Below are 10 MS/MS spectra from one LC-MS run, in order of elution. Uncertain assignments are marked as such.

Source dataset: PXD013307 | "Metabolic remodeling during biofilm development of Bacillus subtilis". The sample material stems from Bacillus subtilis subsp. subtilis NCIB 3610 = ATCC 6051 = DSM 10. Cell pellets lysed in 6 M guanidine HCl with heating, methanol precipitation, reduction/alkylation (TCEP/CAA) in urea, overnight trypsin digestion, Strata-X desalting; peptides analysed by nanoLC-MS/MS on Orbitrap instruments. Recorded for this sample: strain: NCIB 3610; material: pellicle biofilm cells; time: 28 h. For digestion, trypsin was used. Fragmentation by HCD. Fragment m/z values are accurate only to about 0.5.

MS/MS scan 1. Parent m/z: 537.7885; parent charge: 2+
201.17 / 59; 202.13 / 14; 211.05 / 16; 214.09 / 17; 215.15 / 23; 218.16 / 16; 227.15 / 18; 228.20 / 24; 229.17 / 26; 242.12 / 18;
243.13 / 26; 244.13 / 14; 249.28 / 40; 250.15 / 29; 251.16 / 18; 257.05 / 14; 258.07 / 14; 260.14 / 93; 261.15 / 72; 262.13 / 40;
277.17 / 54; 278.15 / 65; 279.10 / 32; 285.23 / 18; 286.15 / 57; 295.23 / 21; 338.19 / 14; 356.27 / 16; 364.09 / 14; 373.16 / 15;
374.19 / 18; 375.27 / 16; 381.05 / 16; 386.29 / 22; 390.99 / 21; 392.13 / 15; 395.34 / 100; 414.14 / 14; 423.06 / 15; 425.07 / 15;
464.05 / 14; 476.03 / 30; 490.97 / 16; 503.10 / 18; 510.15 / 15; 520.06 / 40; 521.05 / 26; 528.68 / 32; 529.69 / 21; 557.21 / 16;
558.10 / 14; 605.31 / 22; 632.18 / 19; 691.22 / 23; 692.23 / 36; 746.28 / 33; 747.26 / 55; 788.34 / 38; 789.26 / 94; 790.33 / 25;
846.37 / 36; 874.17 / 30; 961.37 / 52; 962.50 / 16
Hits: no confident match

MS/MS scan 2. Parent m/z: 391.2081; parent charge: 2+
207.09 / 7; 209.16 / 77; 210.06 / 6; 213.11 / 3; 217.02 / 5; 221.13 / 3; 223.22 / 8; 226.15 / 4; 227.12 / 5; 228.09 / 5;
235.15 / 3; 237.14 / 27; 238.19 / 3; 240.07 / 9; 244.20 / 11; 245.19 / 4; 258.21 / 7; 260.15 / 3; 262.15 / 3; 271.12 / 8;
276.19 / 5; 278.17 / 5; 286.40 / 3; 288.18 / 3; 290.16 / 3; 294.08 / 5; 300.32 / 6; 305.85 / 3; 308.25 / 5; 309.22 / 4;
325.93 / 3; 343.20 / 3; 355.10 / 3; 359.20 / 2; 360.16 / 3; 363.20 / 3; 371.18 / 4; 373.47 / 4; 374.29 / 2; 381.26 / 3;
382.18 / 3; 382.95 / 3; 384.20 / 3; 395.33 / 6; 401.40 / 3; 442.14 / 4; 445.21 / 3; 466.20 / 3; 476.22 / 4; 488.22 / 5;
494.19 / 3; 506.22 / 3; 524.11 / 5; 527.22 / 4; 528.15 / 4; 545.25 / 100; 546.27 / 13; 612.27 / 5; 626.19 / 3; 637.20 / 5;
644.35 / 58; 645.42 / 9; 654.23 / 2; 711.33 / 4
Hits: {"GSLETFK": "about even"}
Annotation: 294.08: y2, 258.21: b3, 488.22: b5, 506.22: y4-H2O, 240.07: b3-H2O

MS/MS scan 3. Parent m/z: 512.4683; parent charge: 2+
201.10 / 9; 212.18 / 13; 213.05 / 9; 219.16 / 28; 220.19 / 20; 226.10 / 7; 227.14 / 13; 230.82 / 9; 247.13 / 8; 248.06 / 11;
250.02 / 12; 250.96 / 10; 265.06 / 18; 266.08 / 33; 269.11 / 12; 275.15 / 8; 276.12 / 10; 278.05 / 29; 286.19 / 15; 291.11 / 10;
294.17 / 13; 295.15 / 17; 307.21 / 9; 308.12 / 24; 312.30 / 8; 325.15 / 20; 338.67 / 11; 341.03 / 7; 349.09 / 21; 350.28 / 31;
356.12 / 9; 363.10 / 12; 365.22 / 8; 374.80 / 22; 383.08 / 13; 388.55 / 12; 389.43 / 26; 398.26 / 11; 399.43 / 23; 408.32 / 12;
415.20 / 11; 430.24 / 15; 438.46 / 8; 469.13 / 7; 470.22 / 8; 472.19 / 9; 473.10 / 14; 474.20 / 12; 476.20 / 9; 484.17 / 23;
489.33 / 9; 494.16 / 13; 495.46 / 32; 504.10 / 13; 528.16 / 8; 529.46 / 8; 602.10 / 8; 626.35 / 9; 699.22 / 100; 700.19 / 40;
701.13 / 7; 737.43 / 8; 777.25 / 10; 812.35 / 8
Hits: not identified

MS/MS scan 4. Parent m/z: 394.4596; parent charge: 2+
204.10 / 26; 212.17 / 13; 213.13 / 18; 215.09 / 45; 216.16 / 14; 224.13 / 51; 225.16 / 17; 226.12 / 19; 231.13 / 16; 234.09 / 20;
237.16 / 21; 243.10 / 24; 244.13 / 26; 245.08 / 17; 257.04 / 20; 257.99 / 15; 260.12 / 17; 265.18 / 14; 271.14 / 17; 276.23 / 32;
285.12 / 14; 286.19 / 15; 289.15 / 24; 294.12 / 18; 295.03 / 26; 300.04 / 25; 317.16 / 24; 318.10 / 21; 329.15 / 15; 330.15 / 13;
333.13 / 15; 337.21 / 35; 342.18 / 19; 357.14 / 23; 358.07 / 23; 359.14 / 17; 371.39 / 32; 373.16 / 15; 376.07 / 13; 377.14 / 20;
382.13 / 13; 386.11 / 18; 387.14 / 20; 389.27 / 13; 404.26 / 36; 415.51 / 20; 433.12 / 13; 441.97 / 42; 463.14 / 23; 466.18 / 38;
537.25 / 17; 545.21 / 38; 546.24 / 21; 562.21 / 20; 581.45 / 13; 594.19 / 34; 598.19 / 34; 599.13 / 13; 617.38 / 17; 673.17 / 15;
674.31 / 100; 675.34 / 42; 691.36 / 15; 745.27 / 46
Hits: none found

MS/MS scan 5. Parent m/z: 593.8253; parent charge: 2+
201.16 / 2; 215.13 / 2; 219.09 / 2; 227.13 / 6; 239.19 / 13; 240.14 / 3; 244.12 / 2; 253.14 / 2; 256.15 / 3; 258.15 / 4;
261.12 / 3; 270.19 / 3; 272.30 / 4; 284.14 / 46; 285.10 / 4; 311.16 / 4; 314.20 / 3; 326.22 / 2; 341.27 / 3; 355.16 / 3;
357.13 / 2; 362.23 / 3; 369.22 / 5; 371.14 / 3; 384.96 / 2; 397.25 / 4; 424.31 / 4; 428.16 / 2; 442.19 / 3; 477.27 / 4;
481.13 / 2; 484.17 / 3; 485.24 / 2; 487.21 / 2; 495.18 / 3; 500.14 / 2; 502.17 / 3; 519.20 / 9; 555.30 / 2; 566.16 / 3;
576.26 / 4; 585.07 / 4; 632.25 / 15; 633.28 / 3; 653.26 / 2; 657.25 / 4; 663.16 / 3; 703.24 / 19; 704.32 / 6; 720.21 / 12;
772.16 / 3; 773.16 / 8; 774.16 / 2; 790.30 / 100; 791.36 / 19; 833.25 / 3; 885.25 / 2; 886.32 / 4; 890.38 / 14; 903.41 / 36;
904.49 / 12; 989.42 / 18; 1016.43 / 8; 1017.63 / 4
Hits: unassigned

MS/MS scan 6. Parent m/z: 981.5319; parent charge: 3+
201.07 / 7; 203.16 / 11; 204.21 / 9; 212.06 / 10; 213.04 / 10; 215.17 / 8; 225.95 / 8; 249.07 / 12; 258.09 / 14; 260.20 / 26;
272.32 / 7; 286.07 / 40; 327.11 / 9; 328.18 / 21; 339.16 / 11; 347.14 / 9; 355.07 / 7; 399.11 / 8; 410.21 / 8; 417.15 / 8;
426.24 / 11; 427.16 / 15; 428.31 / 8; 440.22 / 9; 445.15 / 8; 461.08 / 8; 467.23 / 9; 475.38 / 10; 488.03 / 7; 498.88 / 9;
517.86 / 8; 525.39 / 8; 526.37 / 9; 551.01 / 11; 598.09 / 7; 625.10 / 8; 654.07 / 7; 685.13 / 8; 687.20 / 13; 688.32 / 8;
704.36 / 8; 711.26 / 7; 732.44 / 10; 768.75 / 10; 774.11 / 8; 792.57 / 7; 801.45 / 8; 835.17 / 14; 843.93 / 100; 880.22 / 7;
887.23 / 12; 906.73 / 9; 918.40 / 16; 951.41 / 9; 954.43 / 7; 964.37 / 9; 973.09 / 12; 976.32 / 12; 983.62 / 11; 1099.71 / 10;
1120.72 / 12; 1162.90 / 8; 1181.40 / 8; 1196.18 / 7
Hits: none found

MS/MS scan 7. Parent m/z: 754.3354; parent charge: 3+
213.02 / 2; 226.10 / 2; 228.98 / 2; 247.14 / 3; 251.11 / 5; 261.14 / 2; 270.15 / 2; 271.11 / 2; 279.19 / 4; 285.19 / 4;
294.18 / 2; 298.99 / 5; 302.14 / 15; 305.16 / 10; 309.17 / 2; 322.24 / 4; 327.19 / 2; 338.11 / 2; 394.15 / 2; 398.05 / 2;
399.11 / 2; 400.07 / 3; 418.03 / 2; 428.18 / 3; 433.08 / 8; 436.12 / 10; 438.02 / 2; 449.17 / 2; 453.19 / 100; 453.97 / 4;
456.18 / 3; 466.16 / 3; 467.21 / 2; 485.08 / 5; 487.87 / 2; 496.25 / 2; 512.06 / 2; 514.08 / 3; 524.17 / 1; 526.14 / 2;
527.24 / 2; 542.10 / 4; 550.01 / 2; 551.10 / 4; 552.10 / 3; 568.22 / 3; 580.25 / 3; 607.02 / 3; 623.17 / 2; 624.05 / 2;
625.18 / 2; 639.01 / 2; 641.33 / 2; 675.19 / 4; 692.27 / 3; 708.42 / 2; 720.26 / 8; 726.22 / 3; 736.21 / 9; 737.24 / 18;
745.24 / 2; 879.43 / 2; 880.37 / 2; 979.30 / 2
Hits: unidentified

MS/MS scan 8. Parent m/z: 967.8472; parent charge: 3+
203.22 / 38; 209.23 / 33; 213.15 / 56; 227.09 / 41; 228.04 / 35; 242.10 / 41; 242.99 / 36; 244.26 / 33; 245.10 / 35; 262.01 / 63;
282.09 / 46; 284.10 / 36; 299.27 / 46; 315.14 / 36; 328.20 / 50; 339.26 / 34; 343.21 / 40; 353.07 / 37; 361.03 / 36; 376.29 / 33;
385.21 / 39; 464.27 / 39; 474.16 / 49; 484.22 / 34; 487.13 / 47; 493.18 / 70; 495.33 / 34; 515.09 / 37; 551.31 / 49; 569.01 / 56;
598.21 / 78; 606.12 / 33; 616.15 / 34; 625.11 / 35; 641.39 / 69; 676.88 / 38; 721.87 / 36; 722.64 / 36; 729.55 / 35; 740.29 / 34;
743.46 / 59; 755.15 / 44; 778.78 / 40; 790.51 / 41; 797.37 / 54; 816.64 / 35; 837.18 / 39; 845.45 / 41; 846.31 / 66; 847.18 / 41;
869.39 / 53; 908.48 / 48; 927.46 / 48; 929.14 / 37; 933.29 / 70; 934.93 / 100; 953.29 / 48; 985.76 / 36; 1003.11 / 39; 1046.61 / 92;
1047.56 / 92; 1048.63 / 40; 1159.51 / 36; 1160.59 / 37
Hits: no reliable match

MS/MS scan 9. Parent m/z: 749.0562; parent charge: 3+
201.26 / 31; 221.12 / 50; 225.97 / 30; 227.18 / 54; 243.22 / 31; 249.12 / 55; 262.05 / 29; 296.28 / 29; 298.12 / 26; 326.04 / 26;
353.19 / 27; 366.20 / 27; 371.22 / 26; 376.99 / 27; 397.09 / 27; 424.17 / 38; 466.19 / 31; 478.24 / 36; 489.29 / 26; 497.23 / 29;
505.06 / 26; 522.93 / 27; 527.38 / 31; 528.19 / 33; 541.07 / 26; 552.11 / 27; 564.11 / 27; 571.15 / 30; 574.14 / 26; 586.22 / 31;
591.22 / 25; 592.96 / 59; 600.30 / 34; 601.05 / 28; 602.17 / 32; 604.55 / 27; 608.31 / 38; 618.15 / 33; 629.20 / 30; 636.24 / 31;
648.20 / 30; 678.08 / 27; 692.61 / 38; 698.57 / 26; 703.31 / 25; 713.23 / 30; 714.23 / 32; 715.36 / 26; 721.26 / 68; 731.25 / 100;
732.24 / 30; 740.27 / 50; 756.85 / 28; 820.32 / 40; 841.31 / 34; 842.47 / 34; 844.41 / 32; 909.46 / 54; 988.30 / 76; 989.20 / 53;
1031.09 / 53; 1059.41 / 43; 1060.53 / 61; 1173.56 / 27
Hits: unassigned

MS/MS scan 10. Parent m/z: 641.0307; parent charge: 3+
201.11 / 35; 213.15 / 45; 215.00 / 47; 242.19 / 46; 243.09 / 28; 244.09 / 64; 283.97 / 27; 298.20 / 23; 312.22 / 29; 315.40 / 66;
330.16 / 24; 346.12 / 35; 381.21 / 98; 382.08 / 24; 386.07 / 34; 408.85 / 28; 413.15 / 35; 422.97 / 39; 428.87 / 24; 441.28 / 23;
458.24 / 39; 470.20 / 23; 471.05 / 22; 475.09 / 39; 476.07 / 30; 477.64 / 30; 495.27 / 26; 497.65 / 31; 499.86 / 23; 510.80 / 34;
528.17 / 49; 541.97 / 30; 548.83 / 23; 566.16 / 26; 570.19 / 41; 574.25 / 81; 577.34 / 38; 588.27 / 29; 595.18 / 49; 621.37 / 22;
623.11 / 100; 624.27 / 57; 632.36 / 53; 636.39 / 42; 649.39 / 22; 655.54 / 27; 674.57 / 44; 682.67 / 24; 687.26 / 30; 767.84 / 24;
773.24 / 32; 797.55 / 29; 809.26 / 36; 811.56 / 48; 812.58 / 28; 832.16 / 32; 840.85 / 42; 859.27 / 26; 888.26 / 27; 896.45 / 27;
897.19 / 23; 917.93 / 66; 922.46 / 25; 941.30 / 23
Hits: {"SRQGEPVILQAGLSPRGR": "about even"}
Annotation: 528.17: y10^2, 682.67: y13^2, 917.93: y17^2, 244.09: b2, 767.84: b15^2